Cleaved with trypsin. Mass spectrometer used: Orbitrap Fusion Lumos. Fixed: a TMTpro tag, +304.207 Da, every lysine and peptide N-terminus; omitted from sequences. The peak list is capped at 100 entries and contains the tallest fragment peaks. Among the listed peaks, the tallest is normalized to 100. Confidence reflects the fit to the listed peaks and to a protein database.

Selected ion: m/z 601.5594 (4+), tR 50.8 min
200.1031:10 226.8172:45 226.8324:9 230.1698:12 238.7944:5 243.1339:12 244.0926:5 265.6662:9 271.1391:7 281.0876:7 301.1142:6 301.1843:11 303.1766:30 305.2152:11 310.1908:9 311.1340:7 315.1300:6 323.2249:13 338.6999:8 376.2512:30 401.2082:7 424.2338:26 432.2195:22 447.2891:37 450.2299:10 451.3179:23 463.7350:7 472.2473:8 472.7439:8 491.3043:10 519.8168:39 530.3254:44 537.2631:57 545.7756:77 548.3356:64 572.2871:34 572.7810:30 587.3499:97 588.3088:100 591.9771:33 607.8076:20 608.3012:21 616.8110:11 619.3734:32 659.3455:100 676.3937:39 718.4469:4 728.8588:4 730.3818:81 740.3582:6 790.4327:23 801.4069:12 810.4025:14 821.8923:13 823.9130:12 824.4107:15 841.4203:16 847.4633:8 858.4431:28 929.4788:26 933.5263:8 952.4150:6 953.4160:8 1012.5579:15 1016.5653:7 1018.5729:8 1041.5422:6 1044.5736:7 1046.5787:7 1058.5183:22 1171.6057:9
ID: AATAGNGNEAAIEAQAAGVEQR
Chance of being right: 99%
Alternative assignments: -
Mods: only the fixed ones
Molecular formula: C92[13C]7H164N30[15N]2O37
Calculated monoisotopic mass: 2402.2111 Da
Share of listed intensity explained: 49%
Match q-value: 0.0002
Observed mass: 2402.208 Da
Fragment annotation: 659.3455 [y6] | 588.3088 [y5] | 730.3818 [y7] | 548.3356 [b3] | 530.3254 [b3-H2O] | 676.3937 [b5] | 447.2891 [b2] | 619.3734 [b4] | 376.2512 [b1] | 303.1766 [y2] | 858.4431 [y8] | 929.4788 [y9] | 790.4327 [b6] | 432.2195 [y3] | 1058.5183 [y10] | 841.4203 [y8-NH3] | 243.1339 [int(IE)] | 305.2152 [intact tag] | 200.1031 [int(AQ)] | 1171.6057 [y11] | 847.4633 [b7] | 271.1391 [int(AQA)] | 301.1142 [int(GNE)] | 315.1300 [int(NEA)] | 244.0926 [int(NE)]